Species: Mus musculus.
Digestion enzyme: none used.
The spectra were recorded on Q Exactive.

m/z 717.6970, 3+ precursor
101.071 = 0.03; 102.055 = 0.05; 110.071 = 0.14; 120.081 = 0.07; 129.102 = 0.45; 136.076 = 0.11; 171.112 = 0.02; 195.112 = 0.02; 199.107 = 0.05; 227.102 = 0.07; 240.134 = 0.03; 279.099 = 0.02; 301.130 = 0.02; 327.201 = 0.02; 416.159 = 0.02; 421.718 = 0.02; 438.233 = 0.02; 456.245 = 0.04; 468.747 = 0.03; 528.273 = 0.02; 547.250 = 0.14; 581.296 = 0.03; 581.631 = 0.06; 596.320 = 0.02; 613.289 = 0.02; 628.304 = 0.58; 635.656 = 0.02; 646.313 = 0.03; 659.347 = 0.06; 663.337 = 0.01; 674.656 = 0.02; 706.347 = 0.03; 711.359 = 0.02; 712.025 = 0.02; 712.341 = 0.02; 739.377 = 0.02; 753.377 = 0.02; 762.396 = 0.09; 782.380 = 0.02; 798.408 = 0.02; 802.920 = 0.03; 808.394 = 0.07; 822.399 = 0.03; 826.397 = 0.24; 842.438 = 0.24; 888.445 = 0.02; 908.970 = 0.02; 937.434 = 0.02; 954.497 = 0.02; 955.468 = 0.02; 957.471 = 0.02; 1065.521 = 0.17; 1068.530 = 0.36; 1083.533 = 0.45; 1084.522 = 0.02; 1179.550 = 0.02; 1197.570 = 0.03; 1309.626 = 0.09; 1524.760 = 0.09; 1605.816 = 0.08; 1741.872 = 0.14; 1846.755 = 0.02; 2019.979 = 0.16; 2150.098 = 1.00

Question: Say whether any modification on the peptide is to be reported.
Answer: No modification to report.

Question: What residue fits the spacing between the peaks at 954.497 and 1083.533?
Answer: The residue mass of glutamate (E) is 129.043, which matches the gap of 129.036.

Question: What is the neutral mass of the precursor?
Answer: Evaluating 3 × (m/z − 1.00728) gives 2150.069 Da.

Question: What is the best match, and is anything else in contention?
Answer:
- LERGGDPTKEPEPVVHYDI: secure, 99%

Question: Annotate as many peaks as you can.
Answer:
  102.055 E immonium
  110.071 H immonium
  136.076 Y immonium
  171.112 int(PT-CO)
  199.107 int(PT)
  227.102 int(EP)
  279.099 int(YD)
  301.130 int(HY)
  327.201 int(PTK)
  421.718 y7^2
  456.245 b4
  468.747 b9-H2O^2
  547.250 y4
  596.320 int(PVVHY)
  628.304 b6
  646.313 y5
  659.347 int(PEPVVH)
  663.337 y11^2
  712.025 precursor-NH3^3
  753.377 b14^2
  762.396 y13^2
  798.408 a8
  802.920 b15^2
  808.394 b8-H2O
  826.397 b8
  842.438 y7
  954.497 b9
  1065.521 b10-H2O
  1068.530 y9
  1083.533 b10
  1179.550 y10-H2O
  1197.570 y10
  1309.626 b12
  1741.872 b16
  2019.979 b18